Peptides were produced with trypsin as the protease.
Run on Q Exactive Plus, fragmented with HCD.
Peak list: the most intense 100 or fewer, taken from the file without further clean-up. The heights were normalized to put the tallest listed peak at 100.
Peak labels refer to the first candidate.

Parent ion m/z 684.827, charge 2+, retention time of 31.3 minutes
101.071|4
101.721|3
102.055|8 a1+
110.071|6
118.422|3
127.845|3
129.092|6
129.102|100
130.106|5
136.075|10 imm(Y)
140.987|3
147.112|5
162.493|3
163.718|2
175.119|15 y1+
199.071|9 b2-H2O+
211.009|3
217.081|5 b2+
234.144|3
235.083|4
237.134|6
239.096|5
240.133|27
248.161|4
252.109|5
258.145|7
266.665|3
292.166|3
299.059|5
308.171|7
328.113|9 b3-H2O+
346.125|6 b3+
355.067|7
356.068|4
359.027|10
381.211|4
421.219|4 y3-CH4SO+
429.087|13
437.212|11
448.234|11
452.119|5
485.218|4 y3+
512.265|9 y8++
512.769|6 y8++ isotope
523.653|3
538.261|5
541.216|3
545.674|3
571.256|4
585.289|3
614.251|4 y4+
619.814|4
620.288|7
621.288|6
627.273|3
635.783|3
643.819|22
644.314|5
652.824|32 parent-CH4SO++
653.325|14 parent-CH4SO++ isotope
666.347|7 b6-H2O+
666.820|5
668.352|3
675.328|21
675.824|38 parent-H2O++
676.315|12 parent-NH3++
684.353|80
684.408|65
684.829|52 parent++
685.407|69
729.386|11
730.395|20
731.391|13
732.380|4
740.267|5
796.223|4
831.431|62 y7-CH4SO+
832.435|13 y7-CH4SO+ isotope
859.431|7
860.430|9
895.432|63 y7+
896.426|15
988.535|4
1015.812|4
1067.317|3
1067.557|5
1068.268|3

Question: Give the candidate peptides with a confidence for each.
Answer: ESEKPLAEYM[+15.9949]R
Confidence: 98%

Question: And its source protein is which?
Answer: Uncharacterized protein (AXG93_2953s1130, A0A176WNT8), residues 76 to 86.

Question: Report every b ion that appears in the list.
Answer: b2 and b3.

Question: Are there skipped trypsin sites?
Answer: None.

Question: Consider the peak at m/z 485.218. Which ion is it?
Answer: The m/z 485.218 peak is y3+, meaning the last 3 residues (YMR), charge 1+.